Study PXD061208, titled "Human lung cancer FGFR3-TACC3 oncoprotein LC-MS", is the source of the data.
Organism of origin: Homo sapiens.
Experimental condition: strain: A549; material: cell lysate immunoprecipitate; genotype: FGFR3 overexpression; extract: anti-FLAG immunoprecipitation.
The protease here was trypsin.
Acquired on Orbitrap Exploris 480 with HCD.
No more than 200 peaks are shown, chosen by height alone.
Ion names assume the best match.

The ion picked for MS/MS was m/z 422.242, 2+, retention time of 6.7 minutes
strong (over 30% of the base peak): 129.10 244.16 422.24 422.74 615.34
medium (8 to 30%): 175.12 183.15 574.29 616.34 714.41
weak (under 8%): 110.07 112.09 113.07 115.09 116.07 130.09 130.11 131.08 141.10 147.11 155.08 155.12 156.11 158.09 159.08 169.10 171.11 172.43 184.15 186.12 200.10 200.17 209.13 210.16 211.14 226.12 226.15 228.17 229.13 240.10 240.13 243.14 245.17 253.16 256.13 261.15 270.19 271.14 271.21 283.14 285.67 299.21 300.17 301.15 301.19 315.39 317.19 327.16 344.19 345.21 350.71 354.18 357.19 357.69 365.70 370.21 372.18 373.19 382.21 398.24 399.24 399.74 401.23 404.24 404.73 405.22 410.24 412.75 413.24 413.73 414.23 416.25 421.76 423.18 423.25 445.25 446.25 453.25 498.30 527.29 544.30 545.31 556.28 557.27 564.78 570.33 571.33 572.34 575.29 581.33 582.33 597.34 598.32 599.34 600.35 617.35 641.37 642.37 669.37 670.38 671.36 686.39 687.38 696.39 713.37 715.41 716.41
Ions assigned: 112.09 R-NH3 immonium | 158.09 y1-NH3 | 175.12 y1 | 229.13 y2-NH3 | 253.16 b2-NH3 | 270.19 b2 | 271.14 QAA internal | 300.17 y3-NH3 | 317.19 y3 | 357.19 y6-NH3++ | 357.69 y6-NH3++ isotope | 365.70 y6++ | 382.21 b3-NH3 | 399.24 b3 | 413.24 precursor-H2O++ | 413.73 precursor-NH3++ | 414.23 precursor-NH3++ isotope | 422.24 precursor++ | 422.74 precursor++ isotope | 445.25 y4 | 527.29 b4 | 556.28 y5-H2O | 557.27 y5-NH3 | 570.33 a5 | 574.29 y5 | 575.29 y5 isotope | 598.32 b5 | 641.37 a6 | 642.37 a6 isotope | 669.37 b6 | 670.38 b6 isotope | 713.37 y6-NH3
Matches: {"LREQAAR": 0.99}
Elemental formula: C34H62N14O11
Calculated monoisotopic mass: 842.4722 Da
Intensity explained: 42%
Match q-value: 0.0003
Protein: E3 ubiquitin-protein ligase TRIM56 (TRIM56, Q9BRZ2)
Species: Homo sapiens
Measured neutral mass: 842.469 Da
Looks chimeric with: KVAGAATPK [z=2] - 147.11 y1 | 228.17 b2 | 244.16 y2 | 299.21 b3 | 345.21 y3 | 416.25 y4 | 498.30 b6 | 544.30 y6 | 599.34 b7 | 615.34 y7 | 714.41 y8